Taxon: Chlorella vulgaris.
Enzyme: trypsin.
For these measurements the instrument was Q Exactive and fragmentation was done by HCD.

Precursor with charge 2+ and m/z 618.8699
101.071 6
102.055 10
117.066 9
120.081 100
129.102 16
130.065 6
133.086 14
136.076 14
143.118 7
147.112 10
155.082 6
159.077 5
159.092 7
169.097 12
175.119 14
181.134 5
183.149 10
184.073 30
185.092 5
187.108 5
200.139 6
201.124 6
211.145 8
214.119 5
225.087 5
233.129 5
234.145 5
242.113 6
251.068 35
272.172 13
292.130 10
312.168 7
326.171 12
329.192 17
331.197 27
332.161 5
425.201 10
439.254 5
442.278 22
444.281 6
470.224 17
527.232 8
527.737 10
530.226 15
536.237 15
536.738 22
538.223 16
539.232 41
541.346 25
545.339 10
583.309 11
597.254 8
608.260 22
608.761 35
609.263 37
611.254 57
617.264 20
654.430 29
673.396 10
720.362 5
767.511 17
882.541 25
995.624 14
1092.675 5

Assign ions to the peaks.
- 117.066: a1+
- 175.119: y1+
- 214.119: a2+
- 242.113: b2+
- 312.168: y3-NH3+
- 326.171: int PLD
- 329.192: y3+
- 439.254: int PLDL
- 442.278: y4+
- 470.224: b4+
- 541.346: y5+
- 583.309: b5+
- 654.430: y6+
- 767.511: y7+
- 882.541: y8+
- 995.624: y9+
- 1092.675: y10+

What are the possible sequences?
[+57.0215]-SPLDLLVLPGR (confidence 85%)

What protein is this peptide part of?
Uncharacterized protein (D9Q98_010144, A0A9D4YWD8), residues 54 to 64.